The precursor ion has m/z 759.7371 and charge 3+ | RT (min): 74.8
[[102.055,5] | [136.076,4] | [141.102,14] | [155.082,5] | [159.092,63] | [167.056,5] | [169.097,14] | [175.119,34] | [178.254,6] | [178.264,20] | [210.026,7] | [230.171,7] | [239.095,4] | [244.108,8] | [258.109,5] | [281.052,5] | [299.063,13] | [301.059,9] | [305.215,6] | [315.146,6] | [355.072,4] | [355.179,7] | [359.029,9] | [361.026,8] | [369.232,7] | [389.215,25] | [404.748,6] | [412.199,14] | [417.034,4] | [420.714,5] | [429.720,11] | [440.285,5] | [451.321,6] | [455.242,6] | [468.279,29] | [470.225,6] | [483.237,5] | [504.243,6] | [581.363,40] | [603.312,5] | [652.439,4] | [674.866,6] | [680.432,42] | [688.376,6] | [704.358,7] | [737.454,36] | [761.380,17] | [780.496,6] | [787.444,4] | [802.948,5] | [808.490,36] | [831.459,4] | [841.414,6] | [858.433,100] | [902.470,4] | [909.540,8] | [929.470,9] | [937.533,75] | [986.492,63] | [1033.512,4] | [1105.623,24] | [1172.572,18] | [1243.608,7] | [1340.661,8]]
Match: (tmtpro)-YLVGAEPAWGAPGTVDVDR (0.99)
Modified residues: a TMTpro tag on the N-terminus | Mass error: +5.8 ppm | Matched intensity: 83% | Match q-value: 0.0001 | Neutral mass: 2276.189 Da | Order taken from the database: V17-D18
Peak labels: 102.055 is imm(E), 136.076 is imm(Y), 141.102 is internal PA-CO, 155.082 is internal PG, 159.092 is imm(W), 169.097 is internal PA, 175.119 is y1, 244.108 is y4-NH3 2+, 258.109 is internal GAE, 305.215 is cleaved tag, 315.146 is internal AWG, 355.179 is internal PAW, 389.215 is y3, 412.199 is internal PAWG, 420.714 is y8-H2O 2+, 429.720 is y8 2+, 440.285 is a1, 468.279 is b1, 470.225 is internal PGTVD, 483.237 is internal PAWGA, 504.243 is y4, 581.363 is b2, 603.312 is y5, 652.439 is a3, 680.432 is b3, 704.358 is y6, 737.454 is b4, 761.380 is y7, 780.496 is a5, 808.490 is b5, 841.414 is y8-NH3, 858.433 is y8, 909.540 is a6, 929.470 is y9, 937.533 is b6, 986.492 is y10, 1105.623 is b8, 1172.572 is y11, 1243.608 is y12, 1340.661 is y13

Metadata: Species of origin: Mus musculus. Experimental condition: material: heart. Digested with trypsin. The instrument in this experiment was Orbitrap Fusion Lumos; ions were fragmented by HCD.